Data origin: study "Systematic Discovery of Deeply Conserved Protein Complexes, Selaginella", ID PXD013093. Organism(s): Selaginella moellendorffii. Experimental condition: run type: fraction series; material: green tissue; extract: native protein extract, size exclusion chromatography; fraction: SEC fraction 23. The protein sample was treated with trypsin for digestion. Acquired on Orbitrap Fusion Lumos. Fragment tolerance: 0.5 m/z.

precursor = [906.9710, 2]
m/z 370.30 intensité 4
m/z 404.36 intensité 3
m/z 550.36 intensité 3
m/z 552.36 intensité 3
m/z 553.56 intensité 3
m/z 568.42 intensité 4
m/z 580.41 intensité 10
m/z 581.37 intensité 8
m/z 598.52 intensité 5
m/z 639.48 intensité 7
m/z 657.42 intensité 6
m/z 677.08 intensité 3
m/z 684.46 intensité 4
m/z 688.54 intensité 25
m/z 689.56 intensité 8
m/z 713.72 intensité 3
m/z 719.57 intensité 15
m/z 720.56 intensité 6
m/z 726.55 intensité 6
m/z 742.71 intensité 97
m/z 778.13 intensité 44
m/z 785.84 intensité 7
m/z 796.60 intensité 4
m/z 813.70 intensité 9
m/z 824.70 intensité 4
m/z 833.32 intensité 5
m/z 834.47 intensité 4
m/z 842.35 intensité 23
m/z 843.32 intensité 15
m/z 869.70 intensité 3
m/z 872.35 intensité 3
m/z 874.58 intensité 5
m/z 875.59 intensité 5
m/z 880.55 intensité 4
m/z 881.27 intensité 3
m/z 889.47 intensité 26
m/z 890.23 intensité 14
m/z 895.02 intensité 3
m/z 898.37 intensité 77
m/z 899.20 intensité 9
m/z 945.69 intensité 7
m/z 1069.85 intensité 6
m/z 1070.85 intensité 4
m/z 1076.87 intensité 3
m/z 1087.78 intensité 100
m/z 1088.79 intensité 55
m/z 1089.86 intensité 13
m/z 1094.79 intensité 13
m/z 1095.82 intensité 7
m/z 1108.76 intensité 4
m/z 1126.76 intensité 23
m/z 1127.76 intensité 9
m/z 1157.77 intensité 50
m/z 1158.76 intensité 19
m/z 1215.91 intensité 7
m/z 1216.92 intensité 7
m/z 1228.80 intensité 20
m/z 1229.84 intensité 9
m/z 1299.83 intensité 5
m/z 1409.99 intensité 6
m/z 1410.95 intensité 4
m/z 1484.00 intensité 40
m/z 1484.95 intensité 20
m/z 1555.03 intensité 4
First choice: ENSGPLKPGVDSVEGTVK - 0.99
Mods: none
Molecular formula: C77H129N21O29
Theoretical neutral mass: 1811.9265 Da
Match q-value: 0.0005
Stretches of unproven order: E1-N2, S3-G4, P5-L6, P8-G9, V10-D11, S12-E14, G15-K18
Annotation: {"y4+": 404.36, "y7+": 719.57, "y11+": 1087.78, "y12+": 1215.91, "y14++": 713.72, "y16++": 785.84, "b6+": 598.52, "b7+": 726.55, "b9+": 880.55, "b11+": 1094.79, "b14+": 1409.99, "y11-H2O+": 1069.85, "b4-H2O+": 370.30, "b6-H2O+": 580.41, "b11-H2O+": 1076.87, "p-H2O++": 898.37, "y7+ isotope": 720.56, "y11-H2O+ isotope": 1070.85, "y11+ isotope": 1088.79, "b11+ isotope": 1095.82, "b14+ isotope": 1410.95}